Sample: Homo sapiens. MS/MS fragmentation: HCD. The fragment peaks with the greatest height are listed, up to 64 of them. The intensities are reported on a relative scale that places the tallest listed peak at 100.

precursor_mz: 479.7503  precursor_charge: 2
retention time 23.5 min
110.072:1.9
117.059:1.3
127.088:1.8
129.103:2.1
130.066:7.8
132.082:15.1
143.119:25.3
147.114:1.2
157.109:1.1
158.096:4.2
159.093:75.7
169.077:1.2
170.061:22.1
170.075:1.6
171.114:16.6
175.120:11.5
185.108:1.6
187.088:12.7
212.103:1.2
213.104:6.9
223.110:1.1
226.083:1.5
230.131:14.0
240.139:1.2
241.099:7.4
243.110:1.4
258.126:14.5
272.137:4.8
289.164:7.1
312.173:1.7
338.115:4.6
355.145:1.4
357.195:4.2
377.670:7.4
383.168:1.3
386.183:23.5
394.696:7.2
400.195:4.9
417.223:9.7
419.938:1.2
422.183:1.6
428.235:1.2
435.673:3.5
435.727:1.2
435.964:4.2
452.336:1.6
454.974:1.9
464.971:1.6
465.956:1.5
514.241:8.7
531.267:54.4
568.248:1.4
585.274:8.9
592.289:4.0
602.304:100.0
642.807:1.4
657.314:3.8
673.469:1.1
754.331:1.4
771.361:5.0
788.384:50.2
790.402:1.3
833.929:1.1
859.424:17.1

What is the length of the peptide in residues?
A total of 8 residues.

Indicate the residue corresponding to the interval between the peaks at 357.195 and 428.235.
Here the gap is 71.040, a match for alanine (A) with its residue mass of 71.037.

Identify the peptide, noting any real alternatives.
VAWANQNR
Reliability: firm, 99%
Alternatives: none close

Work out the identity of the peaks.
143.119 a2+, 157.109 y1-H2O+, 159.093 Imm-W, 171.114 b2+, 175.120 y1+, 230.131 int(AW-CO), 243.110 int(NQ), 258.126 int(AW), 272.137 y2-NH3+, 289.164 y2+, 357.195 b3+, 386.183 y6-NH3++, 394.696 y6++, 400.195 y3-NH3+, 417.223 y3+, 428.235 b4+, 514.241 y4-NH3+, 531.267 y4+, 585.274 y5-NH3+, 602.304 y5+, 771.361 y6-NH3+, 788.384 y6+, 859.424 y7+